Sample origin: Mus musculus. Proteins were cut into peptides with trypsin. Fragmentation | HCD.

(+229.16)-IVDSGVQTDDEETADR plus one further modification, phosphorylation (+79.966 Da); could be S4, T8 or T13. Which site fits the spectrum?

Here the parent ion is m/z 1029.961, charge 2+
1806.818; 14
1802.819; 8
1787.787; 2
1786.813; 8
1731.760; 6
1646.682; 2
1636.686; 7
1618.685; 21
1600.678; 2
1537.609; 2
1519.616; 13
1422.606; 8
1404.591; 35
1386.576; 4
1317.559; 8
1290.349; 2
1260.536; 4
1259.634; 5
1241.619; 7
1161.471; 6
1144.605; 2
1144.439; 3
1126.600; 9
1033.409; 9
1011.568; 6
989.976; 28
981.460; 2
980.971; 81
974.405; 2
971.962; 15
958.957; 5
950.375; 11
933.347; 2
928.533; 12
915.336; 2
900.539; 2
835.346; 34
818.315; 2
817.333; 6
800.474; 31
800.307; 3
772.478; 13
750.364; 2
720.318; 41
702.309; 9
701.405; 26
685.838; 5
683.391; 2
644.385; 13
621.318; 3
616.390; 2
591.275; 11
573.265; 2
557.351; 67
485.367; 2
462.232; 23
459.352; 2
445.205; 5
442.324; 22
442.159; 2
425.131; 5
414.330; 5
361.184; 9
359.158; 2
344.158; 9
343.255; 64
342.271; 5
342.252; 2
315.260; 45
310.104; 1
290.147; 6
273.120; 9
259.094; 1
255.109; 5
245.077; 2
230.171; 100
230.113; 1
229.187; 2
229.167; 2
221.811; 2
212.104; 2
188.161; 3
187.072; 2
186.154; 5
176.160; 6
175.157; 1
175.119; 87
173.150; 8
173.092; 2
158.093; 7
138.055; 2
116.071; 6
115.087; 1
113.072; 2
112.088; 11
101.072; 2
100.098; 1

Placement on T8 fits b4 at 644.385, b5 at 701.405 and b6 at 800.474; placement on S4 does not. T8, not T13, is consistent with y4 at 462.232, y6 at 720.318 and y7 at 835.346. Site: T8. Peptide: (+229.16)-IVDSGVQT(+79.97)DDEETADR.

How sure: 99%
Identified fragments: 175.119: y1 | 290.147: y2 | 361.184: y3 | 462.232: y4 | 591.275: y5 | 720.318: y6 | 835.346: y7 | 950.375: y8 | 343.255: b1 | 442.324: b2 | 557.351: b3 | 644.385: b4 | 701.405: b5 | 800.474: b6 | 928.533: b7 | 158.093: y1-NH3 | 273.120: y2-NH3 | 344.158: y3-NH3 | 445.205: y4-NH3 | 573.265: y5-H2O | 702.309: y6-H2O | 817.333: y7-H2O | 818.315: y7-NH3 | 933.347: y8-NH3 | 1033.409: y9-H3PO4 | 1161.471: y10-H3PO4 | 1260.536: y11-H3PO4 | 1317.559: y12-H3PO4 | 1404.591: y13-H3PO4 | 1519.616: y14-H3PO4 | 1618.685: y15-H3PO4 | 683.391: b5-H2O | 1011.568: b8-H3PO4 | 1126.600: b9-H3PO4 | 1241.619: b10-H3PO4 | 1786.813: b15-H3PO4 | 315.260: a1 | 414.330: a2 | 616.390: a4 | 772.478: a6 | 900.539: a7 | 980.971: prec-H3PO4^2 | 173.092: TA internal | 187.072: AD internal | 245.077: DE internal | 259.094: EE internal | 359.158: VDSG internal | 101.072: Imm-Q | 112.088: Imm-R-NH3 | 230.171: tag ion